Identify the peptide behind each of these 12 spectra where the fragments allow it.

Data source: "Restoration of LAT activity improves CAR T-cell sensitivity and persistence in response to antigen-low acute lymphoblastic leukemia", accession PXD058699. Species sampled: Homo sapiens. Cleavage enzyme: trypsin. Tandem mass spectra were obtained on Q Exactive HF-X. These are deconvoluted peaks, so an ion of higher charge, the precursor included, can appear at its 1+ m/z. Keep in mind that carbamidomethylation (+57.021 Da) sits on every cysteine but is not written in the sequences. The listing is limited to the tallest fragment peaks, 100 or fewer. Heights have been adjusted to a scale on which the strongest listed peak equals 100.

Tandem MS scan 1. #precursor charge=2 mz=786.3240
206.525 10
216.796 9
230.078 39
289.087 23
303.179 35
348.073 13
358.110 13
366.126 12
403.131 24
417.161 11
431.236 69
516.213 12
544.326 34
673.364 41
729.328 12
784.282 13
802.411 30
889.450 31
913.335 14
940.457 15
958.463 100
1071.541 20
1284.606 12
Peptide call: [Acetyl]-MDNLS[Phospho]SEEIQQR
Estimated probability: 85%
Other possibilities: [Acetyl]-MDNLSS[Phospho]EEIQQR, probability 10%
Same sequence; the site is what is uncertain.
Theoretical neutral mass: 1570.6335 Da
Matched intensity: 77%
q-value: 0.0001
Residues whose order the peaks leave open: M1-D2, Q11-R12
Peak labels (best match):
- y2, 303.179
- y3, 431.236
- y4, 544.326
- y5, 673.364
- y6, 802.411
- y7, 889.450
- b2, 289.087
- b3, 403.131
- b4, 516.213
- y8-H3PO4, 958.463
- y9-H3PO4, 1071.541
- internal DN, 230.078

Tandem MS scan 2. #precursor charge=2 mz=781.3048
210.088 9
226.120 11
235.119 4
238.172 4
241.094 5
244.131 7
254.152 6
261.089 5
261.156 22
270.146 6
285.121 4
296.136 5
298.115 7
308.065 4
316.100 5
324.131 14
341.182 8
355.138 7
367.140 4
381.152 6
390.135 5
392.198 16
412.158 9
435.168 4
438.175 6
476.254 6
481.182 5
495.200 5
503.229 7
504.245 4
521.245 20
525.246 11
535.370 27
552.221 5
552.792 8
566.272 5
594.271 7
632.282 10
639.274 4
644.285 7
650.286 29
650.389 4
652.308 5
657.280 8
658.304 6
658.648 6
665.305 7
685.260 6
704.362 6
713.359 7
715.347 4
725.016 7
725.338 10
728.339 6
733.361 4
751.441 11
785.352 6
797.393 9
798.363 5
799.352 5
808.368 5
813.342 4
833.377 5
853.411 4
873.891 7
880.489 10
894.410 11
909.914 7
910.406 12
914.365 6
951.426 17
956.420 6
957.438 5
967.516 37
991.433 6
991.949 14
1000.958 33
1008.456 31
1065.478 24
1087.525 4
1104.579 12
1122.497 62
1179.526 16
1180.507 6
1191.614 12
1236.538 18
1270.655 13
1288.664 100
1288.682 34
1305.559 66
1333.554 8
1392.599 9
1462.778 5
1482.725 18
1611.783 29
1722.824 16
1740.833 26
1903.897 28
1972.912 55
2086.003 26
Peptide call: AS[Phospho]SGGGGGGLMEEMNK
Estimated probability: 55%
Other possibilities: ASS[Phospho]GGGGGGLMEEMNK, probability 40%
Same sequence; the site is what is uncertain.
Peak labels (best match):
- y2, 261.156
- y3, 392.198
- y4, 521.245
- y5, 650.286
- y7, 894.410
- y8, 951.426
- y9, 1008.456
- y10, 1065.478
- y11, 1122.497
- y12, 1179.526
- y13, 1236.538
- y2-NH3, 244.131
- y4-H2O, 503.229
- y5-H2O, 632.282
- y9-NH3, 991.433
- y14-H2O, 1305.559
- y15-H3PO4, 1392.599
- b3-H2O, 308.065
- b4-H3PO4, 285.121
- internal MEE, 390.135

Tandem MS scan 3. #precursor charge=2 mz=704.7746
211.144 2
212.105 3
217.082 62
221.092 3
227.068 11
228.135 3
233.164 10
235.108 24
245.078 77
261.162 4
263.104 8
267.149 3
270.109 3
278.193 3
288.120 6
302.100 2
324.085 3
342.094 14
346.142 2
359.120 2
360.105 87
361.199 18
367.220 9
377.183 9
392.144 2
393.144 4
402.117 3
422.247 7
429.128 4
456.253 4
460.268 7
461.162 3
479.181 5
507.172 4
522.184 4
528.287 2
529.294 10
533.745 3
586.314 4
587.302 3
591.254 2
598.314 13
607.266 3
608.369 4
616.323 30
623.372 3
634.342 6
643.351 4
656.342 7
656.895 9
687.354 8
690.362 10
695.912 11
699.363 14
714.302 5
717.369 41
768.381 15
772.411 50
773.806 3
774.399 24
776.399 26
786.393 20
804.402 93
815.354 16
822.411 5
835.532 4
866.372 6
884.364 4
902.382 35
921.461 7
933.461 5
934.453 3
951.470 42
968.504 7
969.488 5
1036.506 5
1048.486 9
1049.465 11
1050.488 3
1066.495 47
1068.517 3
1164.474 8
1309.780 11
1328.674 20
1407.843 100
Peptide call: DEDFSTSS[Phospho]VWR
Estimated probability: 75%
Other possibilities: DEDFSTS[Phospho]SVWR, probability 20%
Same sequence; the site is what is uncertain.
Peak labels (best match):
- y2, 361.199
- y3, 460.268
- y5, 714.302
- y6, 815.354
- y7, 902.382
- y9, 1164.474
- b2, 245.078
- b3, 360.105
- b4, 507.172
- y4-H3PO4, 529.294
- y5-H3PO4, 616.323
- y6-H3PO4, 717.369
- y7-H3PO4, 804.402
- y7-H2O, 884.364
- y8-H3PO4, 951.470
- y9-H3PO4, 1066.495
- y9-H3PO4 2+, 533.745
- b2-H2O, 227.068
- b3-H2O, 342.094
- a2, 217.082
- a4, 479.181
- internal FS, 235.108
- internal DF, 263.104
- internal EDF, 392.144

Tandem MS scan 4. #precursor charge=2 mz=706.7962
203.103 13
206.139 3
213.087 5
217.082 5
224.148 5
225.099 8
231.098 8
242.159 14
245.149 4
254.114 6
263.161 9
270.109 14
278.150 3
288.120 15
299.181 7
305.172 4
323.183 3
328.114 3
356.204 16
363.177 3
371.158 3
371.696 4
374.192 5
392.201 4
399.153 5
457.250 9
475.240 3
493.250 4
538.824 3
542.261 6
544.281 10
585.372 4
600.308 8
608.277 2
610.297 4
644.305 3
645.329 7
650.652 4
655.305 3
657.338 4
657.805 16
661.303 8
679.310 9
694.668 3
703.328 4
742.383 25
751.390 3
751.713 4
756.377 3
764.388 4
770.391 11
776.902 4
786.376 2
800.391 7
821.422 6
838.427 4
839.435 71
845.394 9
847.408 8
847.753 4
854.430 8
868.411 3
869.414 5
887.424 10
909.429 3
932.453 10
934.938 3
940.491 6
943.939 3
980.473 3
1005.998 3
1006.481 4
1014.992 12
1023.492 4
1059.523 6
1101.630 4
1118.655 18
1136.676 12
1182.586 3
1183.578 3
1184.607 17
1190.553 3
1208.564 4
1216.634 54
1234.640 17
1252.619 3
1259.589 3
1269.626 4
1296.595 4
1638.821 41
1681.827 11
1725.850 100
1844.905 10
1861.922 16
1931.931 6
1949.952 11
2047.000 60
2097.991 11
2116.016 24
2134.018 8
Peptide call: DPAFS[Phospho]ASGPEAQR
Estimated probability: 75%
Other possibilities: DPAFSAS[Phospho]GPEAQR, probability 15%
Same sequence; the site is what is uncertain.
Peak labels (best match):
- y5, 600.308
- y6, 657.338
- b2, 213.087
- y3-H2O, 356.204
- precursor-H3PO4 2+, 657.805

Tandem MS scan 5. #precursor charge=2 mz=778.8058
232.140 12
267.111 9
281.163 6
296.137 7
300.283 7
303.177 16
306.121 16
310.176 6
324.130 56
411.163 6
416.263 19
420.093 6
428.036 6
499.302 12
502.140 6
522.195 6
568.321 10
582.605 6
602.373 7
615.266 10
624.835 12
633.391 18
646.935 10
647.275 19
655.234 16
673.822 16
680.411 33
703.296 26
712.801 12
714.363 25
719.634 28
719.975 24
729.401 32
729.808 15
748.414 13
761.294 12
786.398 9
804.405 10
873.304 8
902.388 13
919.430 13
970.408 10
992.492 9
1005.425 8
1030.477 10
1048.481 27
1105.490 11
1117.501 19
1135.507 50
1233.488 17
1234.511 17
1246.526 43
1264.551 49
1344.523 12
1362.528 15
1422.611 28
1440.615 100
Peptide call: GHESEDSMST[Phospho]LAGR
Estimated probability: 65%
Other possibilities: GHESEDSMS[Phospho]TLAGR, probability 35%
Same sequence; the site is what is uncertain.
Peak labels (best match):
- y2, 232.140
- y3, 303.177
- y4, 416.263
- y8, 902.388
- y11, 1233.488
- y12, 1362.528
- b3, 324.130
- b4, 411.163
- b6, 655.234
- b8, 873.304
- y5-H3PO4, 499.302
- y8-H3PO4, 804.405
- y9-H3PO4, 919.430
- y10-H3PO4, 1048.481
- y11-H3PO4, 1135.507
- y12-H3PO4, 1264.551
- y12-H2O, 1344.523
- b3-H2O, 306.121
- b5-H2O, 522.195
- a3, 296.137

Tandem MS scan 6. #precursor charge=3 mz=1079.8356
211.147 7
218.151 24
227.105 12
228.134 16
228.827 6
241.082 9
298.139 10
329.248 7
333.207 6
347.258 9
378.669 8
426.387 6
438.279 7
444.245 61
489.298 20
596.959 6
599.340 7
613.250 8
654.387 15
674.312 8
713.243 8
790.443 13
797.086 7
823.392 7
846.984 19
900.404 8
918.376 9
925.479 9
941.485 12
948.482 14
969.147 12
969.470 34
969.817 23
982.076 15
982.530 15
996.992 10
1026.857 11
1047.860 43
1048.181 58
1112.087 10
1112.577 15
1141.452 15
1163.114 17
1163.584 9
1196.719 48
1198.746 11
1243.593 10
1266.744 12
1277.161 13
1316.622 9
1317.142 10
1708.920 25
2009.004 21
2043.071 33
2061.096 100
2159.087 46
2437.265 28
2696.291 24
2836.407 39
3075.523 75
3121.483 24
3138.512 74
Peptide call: S[Phospho]FSM[Oxidation]HDLTTIQGDEPVGQRPYQPLPEAK
Estimated probability: 75%
Other possibilities: SFS[Phospho]M[Oxidation]HDLTTIQGDEPVGQRPYQPLPEAK, probability 10%; anything else, probability 15%
Same sequence; the site is what is uncertain.
Peak labels (best match):
- y2, 218.151
- y4, 444.245
- y6, 654.387
- y14 2+, 790.443
- y15, 1708.920
- y18, 2009.004
- y20 2+, 1112.087
- y22, 2437.265
- y25, 2836.407
- b22-H3PO4 2+, 1243.593
- b24-H3PO4, 2696.291
- internal PEA, 298.139

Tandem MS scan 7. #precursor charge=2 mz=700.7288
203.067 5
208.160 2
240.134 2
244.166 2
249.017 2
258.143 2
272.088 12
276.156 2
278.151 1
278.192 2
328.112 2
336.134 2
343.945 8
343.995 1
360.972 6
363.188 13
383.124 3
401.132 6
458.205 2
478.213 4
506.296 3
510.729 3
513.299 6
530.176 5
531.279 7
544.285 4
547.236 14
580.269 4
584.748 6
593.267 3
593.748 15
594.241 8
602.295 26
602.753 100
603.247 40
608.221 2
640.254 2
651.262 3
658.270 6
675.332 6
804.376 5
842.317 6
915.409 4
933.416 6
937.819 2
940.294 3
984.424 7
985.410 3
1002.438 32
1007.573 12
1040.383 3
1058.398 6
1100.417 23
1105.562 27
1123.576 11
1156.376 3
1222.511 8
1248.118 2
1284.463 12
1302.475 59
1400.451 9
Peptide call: SDS[Phospho]EEKS[Phospho]DSEK
Estimated probability: 95%
Theoretical neutral mass: 1399.4429 Da
Matched intensity: 21%
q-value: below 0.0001
Residues whose order the peaks leave open: S1-D2, S3-S7, E10-K11
Peak labels:
- y2, 276.156
- y3, 363.188
- y4, 478.213
- b2, 203.067
- y2-H2O, 258.143
- y5-H3PO4, 547.236
- y6-H3PO4, 675.332
- y7-H3PO4, 804.376
- y8-H3PO4, 933.416
- y9-H3PO4, 1100.417
- y10-H3PO4 2+, 608.221
- b3-H3PO4, 272.088
- b4-H3PO4, 401.132
- b5-H3PO4, 530.176
- b6-H3PO4, 658.270
- b8-H3PO4, 940.294
- b10-H3PO4, 1156.376
- precursor, 1400.451

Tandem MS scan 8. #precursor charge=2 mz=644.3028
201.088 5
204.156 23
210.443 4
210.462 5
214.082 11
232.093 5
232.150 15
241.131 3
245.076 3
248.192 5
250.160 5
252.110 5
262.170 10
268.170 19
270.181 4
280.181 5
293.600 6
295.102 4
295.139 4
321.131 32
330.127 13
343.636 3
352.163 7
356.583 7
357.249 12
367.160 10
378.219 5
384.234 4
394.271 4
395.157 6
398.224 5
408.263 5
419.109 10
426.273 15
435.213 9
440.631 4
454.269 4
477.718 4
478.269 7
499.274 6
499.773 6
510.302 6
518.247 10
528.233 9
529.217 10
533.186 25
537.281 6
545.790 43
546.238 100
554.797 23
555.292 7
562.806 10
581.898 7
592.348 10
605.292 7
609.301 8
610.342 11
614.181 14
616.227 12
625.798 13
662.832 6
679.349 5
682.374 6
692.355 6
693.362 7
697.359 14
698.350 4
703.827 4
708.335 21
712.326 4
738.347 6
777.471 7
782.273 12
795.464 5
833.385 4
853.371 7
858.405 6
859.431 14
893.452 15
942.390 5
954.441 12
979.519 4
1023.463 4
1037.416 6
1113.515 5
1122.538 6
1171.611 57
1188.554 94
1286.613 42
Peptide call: SSGYGKPSS[Phospho]PLK
Estimated probability: 70%
Other possibilities: SSGYGKPS[Phospho]SPLK, probability 15%
Same sequence; the site is what is uncertain.
Peak labels (best match):
- y3, 357.249
- y6, 708.335
- y8, 893.452
- b3, 232.093
- b4, 395.157
- y4-H3PO4, 426.273
- y8-H3PO4, 795.464
- b3-H2O, 214.082
- b9-H3PO4, 833.385
- a4, 367.160

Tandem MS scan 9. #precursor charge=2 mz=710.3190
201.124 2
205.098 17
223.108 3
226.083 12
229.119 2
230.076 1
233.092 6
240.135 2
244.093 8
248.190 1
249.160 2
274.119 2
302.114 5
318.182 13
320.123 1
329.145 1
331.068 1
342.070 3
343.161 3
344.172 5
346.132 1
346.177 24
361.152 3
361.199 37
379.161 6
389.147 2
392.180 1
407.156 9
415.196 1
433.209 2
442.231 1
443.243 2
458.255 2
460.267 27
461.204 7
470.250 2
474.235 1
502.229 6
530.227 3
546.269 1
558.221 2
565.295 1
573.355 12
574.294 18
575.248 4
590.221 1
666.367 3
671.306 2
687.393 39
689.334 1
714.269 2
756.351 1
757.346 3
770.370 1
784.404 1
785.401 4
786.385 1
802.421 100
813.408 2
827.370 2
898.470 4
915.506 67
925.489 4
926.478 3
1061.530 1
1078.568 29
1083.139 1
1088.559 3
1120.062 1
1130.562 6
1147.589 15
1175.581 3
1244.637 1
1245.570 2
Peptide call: SSS[Phospho]YLDNLVWR
Estimated probability: 98%
Theoretical neutral mass: 1418.6231 Da
Matched intensity: 69%
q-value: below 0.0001
Residues whose order the peaks leave open: W10-R11
Peak labels:
- y2, 361.199
- y3, 460.267
- y4, 573.355
- y5, 687.393
- y6, 802.421
- y7, 915.506
- y7 2+, 458.255
- y8, 1078.568
- y9, 1245.570
- b3, 342.070
- y2-NH3, 344.172
- y3-NH3, 443.243
- y6-H2O, 784.404
- y6-NH3, 785.401
- y9-H3PO4, 1147.589
- y9-H3PO4 2+, 574.294
- b3-H3PO4, 244.093
- b4-H3PO4, 407.156
- internal LD-CO, 201.124
- internal LD, 229.119
- internal DN, 230.076
- internal S[Phospho]Y, 331.068
- internal LDN, 343.161
- internal YLD, 392.180
- internal DNLV, 442.231

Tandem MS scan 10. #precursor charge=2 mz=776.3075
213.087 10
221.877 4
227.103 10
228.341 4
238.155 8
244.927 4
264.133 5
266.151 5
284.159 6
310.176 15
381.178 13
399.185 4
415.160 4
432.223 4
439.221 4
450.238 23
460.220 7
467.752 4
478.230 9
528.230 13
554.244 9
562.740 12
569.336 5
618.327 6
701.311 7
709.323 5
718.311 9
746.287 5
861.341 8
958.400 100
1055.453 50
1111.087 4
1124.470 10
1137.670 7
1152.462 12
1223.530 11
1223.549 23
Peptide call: ETVS[Phospho]PPCFDEYK
Estimated probability: 99%
Theoretical neutral mass: 1550.6000 Da
Matched intensity: 62%
Residues whose order the peaks leave open: E1-S4, Y11-K12
Peak labels:
- y2, 310.176
- y3, 439.221
- y4, 554.244
- y5, 701.311
- y6, 861.341
- y7, 958.400
- y8, 1055.453
- y8 2+, 528.230
- y9-H3PO4, 1124.470
- y9-H3PO4 2+, 562.740
- y10-H3PO4, 1223.549
- b2-H2O, 213.087
- b4-H3PO4, 399.185
- internal PPCFDE, 746.287

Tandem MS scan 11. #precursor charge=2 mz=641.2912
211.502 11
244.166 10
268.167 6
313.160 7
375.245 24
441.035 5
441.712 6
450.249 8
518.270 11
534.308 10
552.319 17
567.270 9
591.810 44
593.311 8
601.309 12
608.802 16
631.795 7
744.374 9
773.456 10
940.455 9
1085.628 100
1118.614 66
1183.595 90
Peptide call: LRKDLFS[Phospho]S[Phospho]R
Estimated probability: 90%
Theoretical neutral mass: 1280.5680 Da
Matched intensity: 4%
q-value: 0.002
Residues whose order the peaks leave open: L1-F6, S8-R9
Peak labels:
- b6, 773.456
- b7, 940.455

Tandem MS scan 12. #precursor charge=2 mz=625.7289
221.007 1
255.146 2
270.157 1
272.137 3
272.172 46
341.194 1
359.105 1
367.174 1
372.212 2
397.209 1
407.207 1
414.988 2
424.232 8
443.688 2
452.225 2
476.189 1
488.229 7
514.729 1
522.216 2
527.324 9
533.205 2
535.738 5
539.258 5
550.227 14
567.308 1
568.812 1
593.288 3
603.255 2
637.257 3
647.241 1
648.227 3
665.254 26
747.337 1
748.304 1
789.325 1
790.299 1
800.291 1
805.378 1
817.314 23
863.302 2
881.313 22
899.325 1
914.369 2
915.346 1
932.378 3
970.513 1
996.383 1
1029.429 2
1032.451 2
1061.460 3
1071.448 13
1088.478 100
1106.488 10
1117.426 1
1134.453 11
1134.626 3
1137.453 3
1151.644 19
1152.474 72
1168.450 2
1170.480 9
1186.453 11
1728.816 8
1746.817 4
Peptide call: RDYDDM[Oxidation]S[Phospho]PR
Estimated probability: 99%
Theoretical neutral mass: 1249.4435 Da
Matched intensity: 27%
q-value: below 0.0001
Residues whose order the peaks leave open: R1-D2, Y3-D4, M6-S7, P8-R9
Peak labels:
- y2, 272.172
- b2, 272.137
- b4, 550.227
- b5, 665.254
- y2-NH3, 255.146
- y3-H3PO4, 341.194
- y4-H3PO4, 488.229
- y5-H3PO4, 603.255
- y8-H3PO4, 996.383
- b4-NH3, 533.205
- b5-H2O, 647.241
- b5-NH3, 648.227
- b7-H3PO4, 881.313
- a3, 407.207
- a5, 637.257